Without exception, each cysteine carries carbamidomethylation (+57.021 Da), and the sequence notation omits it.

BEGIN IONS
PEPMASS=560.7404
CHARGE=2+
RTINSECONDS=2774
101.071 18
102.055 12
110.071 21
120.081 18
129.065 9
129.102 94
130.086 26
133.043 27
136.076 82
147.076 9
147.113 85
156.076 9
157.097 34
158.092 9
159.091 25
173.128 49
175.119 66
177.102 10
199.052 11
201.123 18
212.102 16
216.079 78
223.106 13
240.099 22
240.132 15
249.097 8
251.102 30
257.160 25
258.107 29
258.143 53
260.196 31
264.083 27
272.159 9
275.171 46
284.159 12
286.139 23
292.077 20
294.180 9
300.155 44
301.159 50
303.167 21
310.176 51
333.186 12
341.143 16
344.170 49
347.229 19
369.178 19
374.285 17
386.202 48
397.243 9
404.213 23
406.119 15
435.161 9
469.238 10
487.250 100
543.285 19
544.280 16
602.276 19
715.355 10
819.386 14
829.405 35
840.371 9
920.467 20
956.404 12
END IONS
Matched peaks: y1 +K = 147.113 | y4 +PNE = 487.250 | y5 +D = 602.276 | y6 +I = 715.355 | y7 +N = 829.405 | b2 +CM = 292.077 | b3 +N = 406.119 | y1-H2O = 129.102 | y1-NH3 = 130.086 | y2-H2O = 258.143 | y4-H2O = 469.238 | a1 = 133.043 | a2 = 264.083 | internal-PNE = 341.143 | immonium E = 102.055
Suggested sequence: CMNIDPNEK 0.99
Modified residues: only the fixed ones | Molecular formula: C44H73N13O17S2 | Error: -2.3 ppm | Explained intensity: 31% | Bond coverage: 5 of 8 | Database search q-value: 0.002 | Measured neutral mass: 1119.466 Da | Peptide ends: one end was not made by the enzyme | Order not fixed by the main ion series: C1-M2, P6-E8

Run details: The digestion used trypsin. How were the ions fragmented? By HCD.